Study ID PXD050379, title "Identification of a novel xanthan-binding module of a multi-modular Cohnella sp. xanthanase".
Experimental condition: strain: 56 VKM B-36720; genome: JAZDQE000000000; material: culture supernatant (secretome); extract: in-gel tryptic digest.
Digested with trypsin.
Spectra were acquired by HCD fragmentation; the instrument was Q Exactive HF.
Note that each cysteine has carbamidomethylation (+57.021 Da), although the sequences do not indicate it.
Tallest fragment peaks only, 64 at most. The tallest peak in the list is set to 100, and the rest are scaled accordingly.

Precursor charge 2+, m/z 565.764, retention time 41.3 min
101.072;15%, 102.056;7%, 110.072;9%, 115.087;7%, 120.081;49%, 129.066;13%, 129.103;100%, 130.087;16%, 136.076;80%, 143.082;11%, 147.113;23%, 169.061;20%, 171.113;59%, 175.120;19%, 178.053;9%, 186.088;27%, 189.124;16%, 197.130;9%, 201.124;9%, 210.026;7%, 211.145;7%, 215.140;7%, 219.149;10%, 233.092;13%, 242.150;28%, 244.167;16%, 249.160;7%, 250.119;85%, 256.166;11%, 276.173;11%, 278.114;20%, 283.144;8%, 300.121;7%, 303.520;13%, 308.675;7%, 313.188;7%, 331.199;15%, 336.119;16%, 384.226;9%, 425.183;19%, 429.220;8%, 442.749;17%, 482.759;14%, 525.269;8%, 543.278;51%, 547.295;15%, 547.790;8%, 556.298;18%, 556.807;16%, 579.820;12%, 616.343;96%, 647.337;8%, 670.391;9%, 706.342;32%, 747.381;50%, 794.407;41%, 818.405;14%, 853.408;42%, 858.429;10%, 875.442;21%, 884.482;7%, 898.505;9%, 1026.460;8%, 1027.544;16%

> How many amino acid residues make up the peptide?
Residues: 9.

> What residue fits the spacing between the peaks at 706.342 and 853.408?
For a gap of 147.066, the match is phenylalanine (F), with residue mass 147.068.

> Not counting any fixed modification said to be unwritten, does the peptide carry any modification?
Negative.

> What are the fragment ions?
147.11 -> y1, 244.17 -> y2, 331.20 -> y3, 543.28 -> y5, 706.34 -> y6, 853.41 -> y7, 278.11 -> b2, 425.18 -> b3, 129.10 -> y1-H2O, 130.09 -> y1-NH3, 313.19 -> y3-H2O, 525.27 -> y5-H2O, 250.12 -> a2, 300.12 -> int(PDS), 120.08 -> imm F, 136.08 -> imm Y

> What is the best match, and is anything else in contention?
NYFYPDSPK - near certain

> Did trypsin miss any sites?
None present.

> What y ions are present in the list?
y1, y2, y3, y5, y6 and y7.

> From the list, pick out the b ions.
b2 and b3.